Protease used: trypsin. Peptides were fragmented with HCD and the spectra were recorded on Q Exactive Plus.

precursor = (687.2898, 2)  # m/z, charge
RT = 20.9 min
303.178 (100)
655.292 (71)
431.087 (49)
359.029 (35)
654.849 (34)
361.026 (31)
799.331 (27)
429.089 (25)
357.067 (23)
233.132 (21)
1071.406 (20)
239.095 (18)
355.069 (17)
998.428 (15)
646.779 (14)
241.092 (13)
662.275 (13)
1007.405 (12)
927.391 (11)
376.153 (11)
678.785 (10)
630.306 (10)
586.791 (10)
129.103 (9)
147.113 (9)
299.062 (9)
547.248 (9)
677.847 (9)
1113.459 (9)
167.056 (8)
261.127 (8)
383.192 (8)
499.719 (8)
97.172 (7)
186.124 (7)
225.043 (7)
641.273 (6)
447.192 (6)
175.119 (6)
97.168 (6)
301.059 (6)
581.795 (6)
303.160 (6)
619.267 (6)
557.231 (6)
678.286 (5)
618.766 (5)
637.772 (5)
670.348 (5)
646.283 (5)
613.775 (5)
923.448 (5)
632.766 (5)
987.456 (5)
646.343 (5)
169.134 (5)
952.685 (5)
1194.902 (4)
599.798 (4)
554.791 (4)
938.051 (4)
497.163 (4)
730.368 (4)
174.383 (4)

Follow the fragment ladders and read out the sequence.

Precursor at m/z 687.2898 and 2+, hence neutral mass 1372.565 Da.

The y series goes from the C-terminus, and its starting value is water plus a proton (19.018):
y1 175.119: +156.101 = R
y2 303.178: +128.059 = Q
y4 547.248: +244.070 = a gap consistent with D + E, or M(+15.99) + P
y5 662.275: +115.027 = D
y6 799.331: +137.056 = H
y7 927.391: +128.060 = Q
y8 998.428: +71.037 = A
y9 1113.459: +115.031 = D
Step from the last y ion to MH+: 260.11 = a gap consistent with L/I + M(+15.99), or P + Y

From the N-terminus, the b series, with one proton (1.007) as its origin:
b2 261.127: +260.120 = a gap consistent with L/I + M(+15.99), or P + Y
b3 376.153: +115.026 = D
b4 447.192: +71.039 = A
b? 1071.406: +624.214 = an unresolved gap
Going from the last b ion to the whole peptide (MH+ minus water): 284.16 = a gap consistent with Q + R

Reading, N- to C-terminus: [260.120]DAQHD[244.070]QR (unresolved stretches are given as masses).

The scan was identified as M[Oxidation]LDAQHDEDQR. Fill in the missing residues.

The gap of 260.120 is M[Oxidation]L, calculated 260.119.
The gap of 244.070 is ED, calculated 244.070.
The whole peptide comes to 1372.568 Da, against 1372.565 measured.

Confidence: 99%
Assignments: 175.119 [y1], 303.178 [y2], 547.248 [y4], 662.275 [y5], 799.331 [y6], 927.391 [y7], 998.428 [y8], 499.719 [y8^2], 1113.459 [y9], 557.231 [y9^2], 613.775 [y10^2], 261.127 [b2], 376.153 [b3], 447.192 [b4], 1071.406 [b9], 383.192 [b4-64], 1007.405 [b9-64], 233.132 [a2], 655.292 [precursor-64^2], 678.286 [precursor-18^2], 678.785 [precursor-17^2], 497.163 [HDED internal]